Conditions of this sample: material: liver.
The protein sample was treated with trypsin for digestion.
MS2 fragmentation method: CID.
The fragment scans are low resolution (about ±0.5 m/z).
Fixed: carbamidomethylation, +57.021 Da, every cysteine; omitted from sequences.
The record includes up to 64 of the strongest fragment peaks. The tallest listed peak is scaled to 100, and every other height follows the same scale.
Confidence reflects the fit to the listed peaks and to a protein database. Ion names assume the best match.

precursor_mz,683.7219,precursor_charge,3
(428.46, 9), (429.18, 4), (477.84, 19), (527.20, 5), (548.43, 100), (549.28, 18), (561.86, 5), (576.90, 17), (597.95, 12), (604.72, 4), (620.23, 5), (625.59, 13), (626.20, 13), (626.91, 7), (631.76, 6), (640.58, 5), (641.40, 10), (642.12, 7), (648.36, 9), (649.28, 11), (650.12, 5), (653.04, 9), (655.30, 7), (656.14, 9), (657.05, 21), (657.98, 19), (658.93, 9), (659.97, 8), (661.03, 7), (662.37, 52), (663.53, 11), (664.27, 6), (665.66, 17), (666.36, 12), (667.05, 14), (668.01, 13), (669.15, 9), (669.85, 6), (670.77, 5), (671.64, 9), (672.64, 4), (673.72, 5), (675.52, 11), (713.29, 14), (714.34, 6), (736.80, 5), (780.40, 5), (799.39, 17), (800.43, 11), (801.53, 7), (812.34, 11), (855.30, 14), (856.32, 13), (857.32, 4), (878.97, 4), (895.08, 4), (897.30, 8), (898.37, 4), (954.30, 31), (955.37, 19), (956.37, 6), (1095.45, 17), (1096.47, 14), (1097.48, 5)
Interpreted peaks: 954.30: y10, 477.84: y10²⁺, 897.30: y19²⁺, 657.05: b6, 1095.45: b11, 548.43: b11²⁺, 625.59: b13²⁺ +PG, 955.37: y10 iso1
Candidate: KKPSDTAKPAAPGGGRAAQLK - 90%
Modified residues: none
Elemental formula: C88H153N29O27
Backbone bonds with an ion: 4 of 20
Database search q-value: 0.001
Measured neutral mass: 2048.144 Da